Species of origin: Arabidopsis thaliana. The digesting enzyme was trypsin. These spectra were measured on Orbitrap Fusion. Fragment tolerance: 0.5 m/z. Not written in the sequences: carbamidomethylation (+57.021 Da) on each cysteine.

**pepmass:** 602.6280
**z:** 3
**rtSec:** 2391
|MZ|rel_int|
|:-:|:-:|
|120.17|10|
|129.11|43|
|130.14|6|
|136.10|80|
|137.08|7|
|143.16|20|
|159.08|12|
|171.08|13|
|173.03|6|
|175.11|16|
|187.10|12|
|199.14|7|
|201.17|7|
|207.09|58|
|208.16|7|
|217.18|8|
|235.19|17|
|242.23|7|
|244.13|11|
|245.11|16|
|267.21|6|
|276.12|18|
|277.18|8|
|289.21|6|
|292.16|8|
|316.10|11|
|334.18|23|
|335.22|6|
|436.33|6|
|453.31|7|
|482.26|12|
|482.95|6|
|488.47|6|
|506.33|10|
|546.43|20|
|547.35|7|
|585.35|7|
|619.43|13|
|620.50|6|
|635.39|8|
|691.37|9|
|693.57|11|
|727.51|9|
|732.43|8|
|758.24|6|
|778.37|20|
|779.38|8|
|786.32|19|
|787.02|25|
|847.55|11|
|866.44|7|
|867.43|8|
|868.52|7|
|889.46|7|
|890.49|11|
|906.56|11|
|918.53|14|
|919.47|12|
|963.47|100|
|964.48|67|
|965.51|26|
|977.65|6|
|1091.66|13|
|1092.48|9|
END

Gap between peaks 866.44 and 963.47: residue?
Between the peaks lies a gap of 97.03, matching proline (P), for which the residue mass is 97.05.

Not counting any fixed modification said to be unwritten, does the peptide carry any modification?
No.

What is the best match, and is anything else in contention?
AYGEFFKPCAFLAER (prob. 99%)

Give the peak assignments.
963.47 = y8 | 136.10 = imm. Y | 964.48 = y8 iso1 | 207.09 = a2 | 546.43 = y9++ | 786.32 = y13++ | 235.19 = b2 | 175.11 = y1 | 1091.66 = y9 | 482.26 = y8++ | 693.57 = y11++ | 120.17 = imm. F | 1092.48 = y9 iso1 | 217.18 = b2-H2O | 292.16 = b3 | 635.39 = y5 | 866.44 = y7 | 488.47 = y4 | 758.24 = y12++

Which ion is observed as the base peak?
The ion at m/z 963.47 is y8, corresponding to the last 8 residues (PCAFLAER), charge 1+.

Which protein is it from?
Peroxisomal fatty acid beta-oxidation multifunctional protein MFP2 (MFP2, Q9ZPI5), residues 693 to 707; it is shared, with other genes numbering 1.

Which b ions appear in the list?
b2 and b3.